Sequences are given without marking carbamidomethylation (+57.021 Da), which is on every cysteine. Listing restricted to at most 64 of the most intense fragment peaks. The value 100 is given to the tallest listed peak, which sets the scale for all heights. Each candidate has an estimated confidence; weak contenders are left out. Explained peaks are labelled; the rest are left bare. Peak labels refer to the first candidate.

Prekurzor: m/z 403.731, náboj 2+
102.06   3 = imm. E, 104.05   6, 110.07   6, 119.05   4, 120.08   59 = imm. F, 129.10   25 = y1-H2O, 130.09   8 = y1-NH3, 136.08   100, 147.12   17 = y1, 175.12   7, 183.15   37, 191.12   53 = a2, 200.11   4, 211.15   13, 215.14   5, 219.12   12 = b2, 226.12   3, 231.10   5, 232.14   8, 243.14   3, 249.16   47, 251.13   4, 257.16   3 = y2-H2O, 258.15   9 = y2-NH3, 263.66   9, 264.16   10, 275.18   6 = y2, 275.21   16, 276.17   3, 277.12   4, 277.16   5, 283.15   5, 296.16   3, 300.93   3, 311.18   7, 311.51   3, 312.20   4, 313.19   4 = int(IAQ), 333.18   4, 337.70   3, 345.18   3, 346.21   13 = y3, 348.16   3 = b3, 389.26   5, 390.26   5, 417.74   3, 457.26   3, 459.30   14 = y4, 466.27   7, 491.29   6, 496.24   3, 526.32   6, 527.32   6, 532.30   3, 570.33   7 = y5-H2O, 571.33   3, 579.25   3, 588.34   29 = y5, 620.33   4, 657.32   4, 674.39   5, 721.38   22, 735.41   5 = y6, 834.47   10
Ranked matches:
- AFEIAQK [secure, 99%]
Modifications: none; Formula: C37H59N9O11; Theoretical neutral mass: 805.4334 Da; Bonds covered: 6 of 6; From protein: Protein DltD (dltD, A0A291KH91); Organism: Brochothrix thermosphacta; Measured neutral mass: 805.447 Da
Further peaks fit a co-eluting peptide: YLPLTETDKK [z=3] - y2 at 275.21, b2 at 277.16, y4 at 491.29, y5 at 620.33, y6 at 721.38, y7 at 834.47

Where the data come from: Sample details: material: bacterial cells; medium: meat simulation medium; time: exponential growth phase. Peptides were produced with trypsin as the protease. Peptides were fragmented with HCD and the spectra were recorded on Q Exactive HF-X.